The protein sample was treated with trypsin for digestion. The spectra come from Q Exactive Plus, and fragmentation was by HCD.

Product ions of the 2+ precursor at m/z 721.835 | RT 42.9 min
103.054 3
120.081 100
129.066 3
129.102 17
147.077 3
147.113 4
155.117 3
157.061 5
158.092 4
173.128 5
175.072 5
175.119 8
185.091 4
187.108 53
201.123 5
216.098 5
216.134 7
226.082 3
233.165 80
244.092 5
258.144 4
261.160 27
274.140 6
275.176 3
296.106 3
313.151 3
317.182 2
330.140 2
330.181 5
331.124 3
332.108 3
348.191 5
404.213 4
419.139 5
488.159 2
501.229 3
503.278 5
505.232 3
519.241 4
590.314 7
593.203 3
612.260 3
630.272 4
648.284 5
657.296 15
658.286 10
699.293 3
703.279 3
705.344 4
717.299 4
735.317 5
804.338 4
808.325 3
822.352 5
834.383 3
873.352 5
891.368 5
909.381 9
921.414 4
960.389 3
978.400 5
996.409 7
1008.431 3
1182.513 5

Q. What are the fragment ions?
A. 120.081 Imm-F, 233.165 a2, 187.108 y2, 261.160 b2, 590.314 y6, 216.134 int(SK), 274.140 y3, 157.061 int(SS-18), 503.278 y5, 201.123 int(LS), 1182.513 y12, 348.191 b3, 419.139 int(SSED), 175.072 int(SS), 173.128 int(LS-28), 330.181 b3-18, 705.344 y7, 185.091 int(SP), 921.414 y9, 404.213 int(SKTS), 147.077 int(SS-28), 332.108 int(SED), 834.383 y8, 317.182 int(SKT)

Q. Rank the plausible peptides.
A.
1. FLSSSSEDSKTSPA (prob. 99%)

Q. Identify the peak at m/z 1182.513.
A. You are looking at y12 at m/z 1182.513, which corresponds to the last 12 residues (SSSSEDSKTSPA), charge 1+.

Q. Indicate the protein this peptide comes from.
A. Receptor-like protein kinase FERONIA (FER, Q9SCZ4), residues 63 to 76 (other genes whose proteins hold it: 4).

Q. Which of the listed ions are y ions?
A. y2, y3, y5, y6, y7, y8, y9 and y12.

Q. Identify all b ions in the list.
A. b2 and b3.